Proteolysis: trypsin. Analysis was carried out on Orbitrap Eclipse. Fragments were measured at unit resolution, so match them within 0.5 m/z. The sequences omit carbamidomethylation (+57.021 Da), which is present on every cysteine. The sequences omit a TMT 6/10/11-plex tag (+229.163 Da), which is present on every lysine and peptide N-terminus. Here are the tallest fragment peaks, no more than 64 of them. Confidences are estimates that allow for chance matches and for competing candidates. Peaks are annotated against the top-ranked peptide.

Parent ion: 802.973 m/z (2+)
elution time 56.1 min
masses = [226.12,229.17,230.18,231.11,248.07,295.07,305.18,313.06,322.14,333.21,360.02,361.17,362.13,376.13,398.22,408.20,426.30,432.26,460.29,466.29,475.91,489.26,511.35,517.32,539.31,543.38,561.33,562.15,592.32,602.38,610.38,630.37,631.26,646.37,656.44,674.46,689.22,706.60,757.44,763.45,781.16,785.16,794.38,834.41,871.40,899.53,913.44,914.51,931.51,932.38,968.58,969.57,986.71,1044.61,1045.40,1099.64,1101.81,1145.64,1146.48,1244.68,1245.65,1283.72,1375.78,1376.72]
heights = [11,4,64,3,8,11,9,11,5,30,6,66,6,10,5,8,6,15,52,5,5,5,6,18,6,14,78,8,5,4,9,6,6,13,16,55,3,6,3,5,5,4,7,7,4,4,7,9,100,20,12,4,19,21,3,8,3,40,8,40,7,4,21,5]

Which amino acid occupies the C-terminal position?
Residue: arginine (R).

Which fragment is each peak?
y2 = 322.14; y7 = 763.45; y8 = 834.41; y9 = 931.51; y9++ = 466.29; y10 = 1044.61; y11 = 1145.64; y12 = 1244.68; b1 = 361.17; b2 = 460.29; b3 = 561.33; b4 = 674.46; b7 = 899.53; b8 = 986.71; b9 = 1099.64; b11 = 1283.72; y2-NH3 = 305.18; y3-NH3 = 376.13; y4-NH3 = 489.26; y5-NH3 = 602.38; y9-H2O = 913.44; y9-NH3 = 914.51; b3-H2O = 543.38; b4-H2O = 656.44; b8-H2O = 968.58; a1 = 333.21; a2 = 432.26; a4 = 646.37; b1 iso1 = 362.13; b3 iso1 = 562.15; y9 iso1 = 932.38; y11 iso1 = 1146.48; y12 iso1 = 1245.65

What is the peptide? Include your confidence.
#1 MVTIPAGSILAFR, probability 99%

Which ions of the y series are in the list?
y2, y7, y8, y9, y10, y11 and y12.

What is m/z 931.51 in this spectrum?
m/z 931.51: y9, the last 9 residues (PAGSILAFR), charge 1+.

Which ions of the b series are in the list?
b1, b2, b3, b4, b7, b8, b9 and b11.